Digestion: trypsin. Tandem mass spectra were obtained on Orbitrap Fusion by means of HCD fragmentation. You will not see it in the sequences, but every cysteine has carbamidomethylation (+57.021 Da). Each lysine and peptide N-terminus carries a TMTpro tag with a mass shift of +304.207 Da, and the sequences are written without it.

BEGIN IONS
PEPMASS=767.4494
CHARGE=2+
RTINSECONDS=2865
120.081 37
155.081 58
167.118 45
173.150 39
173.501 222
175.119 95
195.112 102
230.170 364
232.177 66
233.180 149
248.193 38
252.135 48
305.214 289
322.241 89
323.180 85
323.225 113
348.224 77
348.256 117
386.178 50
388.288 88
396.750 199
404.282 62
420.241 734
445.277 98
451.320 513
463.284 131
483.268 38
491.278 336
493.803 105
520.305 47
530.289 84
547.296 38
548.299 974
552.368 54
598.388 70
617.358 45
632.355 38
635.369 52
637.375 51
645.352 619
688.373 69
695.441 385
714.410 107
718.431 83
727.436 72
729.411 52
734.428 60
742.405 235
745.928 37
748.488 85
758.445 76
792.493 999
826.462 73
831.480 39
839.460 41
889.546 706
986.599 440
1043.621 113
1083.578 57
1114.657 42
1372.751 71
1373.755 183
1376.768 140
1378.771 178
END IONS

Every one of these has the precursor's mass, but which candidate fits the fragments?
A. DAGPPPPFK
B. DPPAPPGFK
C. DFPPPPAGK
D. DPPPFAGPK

A

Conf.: 0.99
Labelled peaks: 120.08 (F immonium), 155.08 (internal GP), 167.12 (internal PP-CO), 195.11 (internal PP), 252.14 (internal GPP), 305.21 (tag ion), 396.75 (y4^2+), 420.24 (b1), 445.28 (y5^2+), 451.32 (y1), 463.28 (a2), 491.28 (b2), 493.80 (y6^2+), 520.31 (a3), 530.29 (b3-H2O), 548.30 (b3), 598.39 (y2), 617.36 (a4), 645.35 (b4), 695.44 (y3), 714.41 (a5), 742.41 (b5), 758.45 (parent-H2O^2+), 792.49 (y4), 839.46 (b6), 889.55 (y5), 986.60 (y6), 1043.62 (y7), 1083.58 (b8), 1114.66 (y8)